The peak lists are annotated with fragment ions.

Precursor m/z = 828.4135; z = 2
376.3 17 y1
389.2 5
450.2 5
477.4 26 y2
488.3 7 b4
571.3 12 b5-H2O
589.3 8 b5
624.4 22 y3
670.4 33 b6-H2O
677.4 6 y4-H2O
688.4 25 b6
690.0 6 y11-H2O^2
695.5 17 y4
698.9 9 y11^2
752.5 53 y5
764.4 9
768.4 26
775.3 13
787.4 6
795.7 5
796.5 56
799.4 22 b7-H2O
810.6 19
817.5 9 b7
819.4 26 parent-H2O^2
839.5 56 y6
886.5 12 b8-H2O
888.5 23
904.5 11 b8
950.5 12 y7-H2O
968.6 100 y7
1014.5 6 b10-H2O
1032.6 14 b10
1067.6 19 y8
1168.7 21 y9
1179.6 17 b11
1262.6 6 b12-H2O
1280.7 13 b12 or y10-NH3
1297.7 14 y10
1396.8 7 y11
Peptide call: VC(+57.02)VETVESGAM(+15.99)TK(+229.16) [0.99]
Mods: carbamidomethylation on C2, oxidation on M11 and a TMT 6/10/11-plex tag on K13
Formula: C65[13C]4H119N16[15N]O25S2
Monoisotopic mass: 1654.8109 Da
Matched intensity: 78%
Bond coverage: 11 of 12
Protein: Isocitrate dehydrogenase [NADP], mitochondrial (IDH2, P48735)
Protein's organism: Homo sapiens
Neutral mass: 1654.812 Da
Order not shown by the fragments: V1-C2

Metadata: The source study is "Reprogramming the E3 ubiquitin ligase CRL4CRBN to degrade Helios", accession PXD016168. Sample from Homo sapiens. Recorded for this sample: run type: fraction series; strain: Jurkat; material: cells; health: T-cell acute lymphoblastic leukemia cell line; time: 4 hours; tmt channels: vehicle (DMSO) x3, ALV1 1 µM, ALV2 1 µM; fraction: 8. The digestion used trypsin. The mass spectrometer used was Orbitrap Fusion Lumos, with CID as the fragmentation method. Fragment m/z values are accurate only to about 0.5.